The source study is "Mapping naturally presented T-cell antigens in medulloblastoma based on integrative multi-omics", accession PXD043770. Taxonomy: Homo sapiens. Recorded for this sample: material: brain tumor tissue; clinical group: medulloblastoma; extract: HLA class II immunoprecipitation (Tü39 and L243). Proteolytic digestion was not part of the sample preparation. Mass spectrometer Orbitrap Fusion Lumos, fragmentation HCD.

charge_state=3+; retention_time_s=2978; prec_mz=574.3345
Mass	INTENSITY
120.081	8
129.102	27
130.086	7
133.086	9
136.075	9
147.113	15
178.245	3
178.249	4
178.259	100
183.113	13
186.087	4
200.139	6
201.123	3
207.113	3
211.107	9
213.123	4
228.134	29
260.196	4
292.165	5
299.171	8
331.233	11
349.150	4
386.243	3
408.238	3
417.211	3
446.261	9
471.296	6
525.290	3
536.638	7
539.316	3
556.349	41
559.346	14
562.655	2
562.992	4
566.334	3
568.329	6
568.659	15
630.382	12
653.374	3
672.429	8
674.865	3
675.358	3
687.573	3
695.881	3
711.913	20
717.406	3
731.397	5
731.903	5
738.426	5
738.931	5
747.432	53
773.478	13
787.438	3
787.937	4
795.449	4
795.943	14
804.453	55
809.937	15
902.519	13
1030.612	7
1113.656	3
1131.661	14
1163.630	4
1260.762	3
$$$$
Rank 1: LNAYKTKETLLDAIK
Probability correct: 99%
Error: +2.7 ppm
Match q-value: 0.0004
Precursor neutral mass: 1719.982 Da
Order not fixed by the main ion series: none
Explained peaks:
804.453	y14++
747.432	y13++
228.134	b2
129.102	y1-H2O
711.913	y12++
568.659	precursor-NH3+++
147.113	y1
559.346	y5
1131.661	y10
795.943	y14-NH3++
773.478	y7
902.519	y8
630.382	y11++
331.233	y3
211.107	b2-NH3
136.075	immonium Y
446.261	y4
672.429	y6
299.171	b3
130.086	y1-NH3
536.638	y14+++
1030.612	y9
568.329	precursor-H2O+++
200.139	a2
738.931	y13-H2O++ M+1
731.903	b13++ M+1
731.397	b13++
292.165	int. YK
738.426	y13-H2O++
260.196	y2
349.150	int. NAY
787.937	b14++
795.449	y14-H2O++
186.087	int. NA
566.334	y10++
695.881	b12++
525.290	b9++
1113.656	y10-H2O